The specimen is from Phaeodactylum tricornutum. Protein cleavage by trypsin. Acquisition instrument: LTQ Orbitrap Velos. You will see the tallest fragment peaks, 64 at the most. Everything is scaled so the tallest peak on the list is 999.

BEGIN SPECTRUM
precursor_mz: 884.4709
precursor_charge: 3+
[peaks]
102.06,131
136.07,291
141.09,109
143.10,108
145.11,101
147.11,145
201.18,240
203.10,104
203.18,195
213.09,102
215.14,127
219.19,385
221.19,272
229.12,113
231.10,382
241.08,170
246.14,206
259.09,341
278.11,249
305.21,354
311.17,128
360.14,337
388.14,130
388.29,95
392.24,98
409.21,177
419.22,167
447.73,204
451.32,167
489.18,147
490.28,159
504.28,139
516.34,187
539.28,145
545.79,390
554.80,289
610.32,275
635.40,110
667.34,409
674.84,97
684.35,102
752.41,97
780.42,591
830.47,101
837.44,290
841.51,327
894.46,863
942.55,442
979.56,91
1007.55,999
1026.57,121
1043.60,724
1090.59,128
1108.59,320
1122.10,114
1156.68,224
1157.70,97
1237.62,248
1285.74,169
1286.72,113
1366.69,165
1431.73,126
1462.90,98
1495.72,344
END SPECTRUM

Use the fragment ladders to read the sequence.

Charge 3+ and m/z 884.4709 put the neutral mass of the precursor at 2650.391 Da.

y ions in order from the C-terminus, measured from water plus a proton (19.018):
y2 246.14: +227.12 = a mass that would fit A + R, or L/I + N, or Q + V
y3 409.21: +163.07 = Y
y4 841.51: +432.30 = K(+304.21)
y5 942.55: +101.04 = T
y6 1043.60: +101.05 = T
y7 1156.68: +113.08 = L/I
Mass difference, last y ion to MH+: 1494.72 = a gap (residues unknown)

b ladder, starting at 1.007 for a proton, read from the N-terminus:
b1 392.24: +391.23 = S with the terminal +304.21
b2 539.28: +147.04 = M(+15.99)
b3 667.34: +128.06 = Q
b4 780.42: +113.08 = L/I
b5 837.44: +57.02 = G
b6 894.46: +57.02 = G
b7 1007.55: +113.09 = L/I
b8 1108.59: +101.04 = T
b9 1237.62: +129.03 = E
b11 1495.72: +258.10 = a gap consistent with E + E

Combined: [iTRAQ8plex]-SM[Oxidation]QLGGLTE<gap 258.10>LTTK[iTRAQ8plex]Y<gap 227.12>. These steps give only the mass of each gap. Any L could be I.

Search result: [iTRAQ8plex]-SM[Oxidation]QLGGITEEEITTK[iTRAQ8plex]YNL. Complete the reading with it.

The gap of 258.10 is EE, calculated 258.085.
The gap of 227.12 is NL, calculated 227.127.
The peptide's calculated mass is 2650.399 Da.

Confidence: 99%
What each peak is:
102.06,Imm-E
136.07,Imm-Y
203.10,TT internal
213.09,TE-H2O internal
215.14,IT internal
229.12,y2-NH3
231.10,TE internal
241.08,EE-H2O internal
246.14,y2
259.09,EE internal
278.11,YN internal
360.14,TEE internal
392.24,b1
409.21,y3
489.18,TEEE internal
539.28,b2
635.40,TTK[iTRAQ8plex] internal
667.34,b3
780.42,b4
830.47,b6-CH4SO
837.44,b5
841.51,y4
894.46,b6
942.55,y5
979.56,a7
1007.55,b7
1026.57,y6-NH3
1043.60,y6
1090.59,b8-H2O
1108.59,b8
1122.10,b15^2+
1156.68,y7
1237.62,b9
1366.69,b10
1431.73,b11-CH4SO
1495.72,b11